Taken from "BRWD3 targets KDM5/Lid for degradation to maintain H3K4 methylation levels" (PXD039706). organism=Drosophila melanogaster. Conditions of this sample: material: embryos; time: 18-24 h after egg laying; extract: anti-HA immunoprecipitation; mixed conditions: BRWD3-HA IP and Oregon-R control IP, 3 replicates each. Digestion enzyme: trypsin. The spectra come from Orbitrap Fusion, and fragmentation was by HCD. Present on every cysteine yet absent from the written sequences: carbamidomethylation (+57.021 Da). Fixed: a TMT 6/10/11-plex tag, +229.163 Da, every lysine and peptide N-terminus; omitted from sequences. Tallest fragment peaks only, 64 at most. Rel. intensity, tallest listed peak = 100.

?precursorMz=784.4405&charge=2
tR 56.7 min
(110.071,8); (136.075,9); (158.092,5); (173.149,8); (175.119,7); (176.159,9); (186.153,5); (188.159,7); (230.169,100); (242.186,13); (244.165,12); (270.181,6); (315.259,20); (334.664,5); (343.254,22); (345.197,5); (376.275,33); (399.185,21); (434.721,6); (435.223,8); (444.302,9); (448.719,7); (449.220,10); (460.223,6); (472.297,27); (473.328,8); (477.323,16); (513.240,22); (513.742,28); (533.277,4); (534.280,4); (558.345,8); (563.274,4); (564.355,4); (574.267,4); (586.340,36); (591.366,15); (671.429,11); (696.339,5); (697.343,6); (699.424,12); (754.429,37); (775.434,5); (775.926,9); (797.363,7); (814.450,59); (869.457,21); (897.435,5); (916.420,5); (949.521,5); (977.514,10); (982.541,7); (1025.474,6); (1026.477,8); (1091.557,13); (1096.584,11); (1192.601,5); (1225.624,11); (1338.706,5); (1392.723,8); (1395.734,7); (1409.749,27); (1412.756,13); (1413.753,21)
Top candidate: LENIDYNTK
Estimated confidence: 0.99
Alternatives: none
PTMs: only the fixed ones
Calculated mass: 1566.8659 Da
Precursor error: +0.3 ppm
Explained intensity: 60%
Cleavages seen: 8 of 8
From protein: Bent, isoform F (bt, D1YSG0)
Protein positions: 3251-3259
Observed mass: 1566.866 Da
Labelled peaks: 136.08 is immonium Y | 230.17 is tag ion | 315.26 is a(1) | 343.25 is b(1) | 376.28 is y(1) | 444.30 is a(2) | 472.30 is b(2) | 477.32 is y(2) | 558.35 is a(3) | 586.34 is b(3) | 591.37 is y(3) | 671.43 is a(4) | 699.42 is b(4) | 754.43 is y(4) | 775.43 is p-H2O(2+) | 775.93 is p-NH3(2+) | 814.45 is b(5) | 869.46 is y(5) | 949.52 is a(6) | 977.51 is b(6) | 982.54 is y(6) | 1091.56 is b(7) | 1096.58 is y(7) | 1192.60 is b(8) | 1225.62 is y(8)